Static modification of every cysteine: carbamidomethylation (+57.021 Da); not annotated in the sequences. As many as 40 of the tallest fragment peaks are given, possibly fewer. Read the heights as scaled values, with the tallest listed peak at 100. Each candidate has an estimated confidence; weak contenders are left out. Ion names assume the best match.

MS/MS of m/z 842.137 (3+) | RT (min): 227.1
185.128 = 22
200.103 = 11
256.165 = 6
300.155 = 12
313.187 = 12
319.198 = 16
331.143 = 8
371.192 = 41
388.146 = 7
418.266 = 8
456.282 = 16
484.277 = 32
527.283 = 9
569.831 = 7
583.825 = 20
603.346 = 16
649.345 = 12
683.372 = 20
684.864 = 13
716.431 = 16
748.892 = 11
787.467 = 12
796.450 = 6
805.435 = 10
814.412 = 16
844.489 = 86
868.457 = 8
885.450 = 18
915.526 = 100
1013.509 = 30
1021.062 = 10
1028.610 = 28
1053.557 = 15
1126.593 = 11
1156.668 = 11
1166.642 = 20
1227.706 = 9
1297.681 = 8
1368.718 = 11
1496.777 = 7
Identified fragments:
mz,ion
319.198,y3 +ATK
418.266,y4 +V
603.346,y6 +NA
716.431,y7 +I
787.467,y8 +A
844.489,y9 +G
915.526,y10 +A
1028.610,y11 +I
1156.668,y12 +Q
1227.706,y13 +A
1021.062,y20²⁺
185.128,b2 +AI
256.165,b3 +A
371.192,b4 +D
484.277,b5 +L
796.450,b8 +PSK
1053.557,b10 +EQ
527.283,b10²⁺
1166.642,b11 +L
583.825,b11²⁺
1297.681,b12 +M
649.345,b12²⁺
1368.718,b13 +A
684.864,b13²⁺
1496.777,b14 +Q
748.892,b14²⁺
805.435,b15²⁺ +I
569.831,y12-H2O²⁺
1126.593,y22-NH3²⁺
456.282,a5
200.103,internal-AQ
300.155,internal-IAD
313.187,internal-PSK
331.143,internal-MAQ
683.372,internal-PSKEQL
ID: AIADLPSKEQLMAQIAGAINAVATK, probability 0.99
PTMs: none
Molecular formula: C110H190N30O35S
Monoisotopic mass: 2523.3731 Da
Matched intensity: 89%
Cleavages seen: 17 of 24
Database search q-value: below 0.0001
Precursor neutral mass: 2523.389 Da

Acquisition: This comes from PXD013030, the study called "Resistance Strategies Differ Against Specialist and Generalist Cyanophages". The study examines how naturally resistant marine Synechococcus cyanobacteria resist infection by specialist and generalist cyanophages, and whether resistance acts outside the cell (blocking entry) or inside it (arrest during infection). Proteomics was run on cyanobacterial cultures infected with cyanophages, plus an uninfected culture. Recorded for this sample: organism: Synechococcus; treatment: cyanophage infection. Enzyme: trypsin. Spectra were recorded on Q Exactive using HCD fragmentation.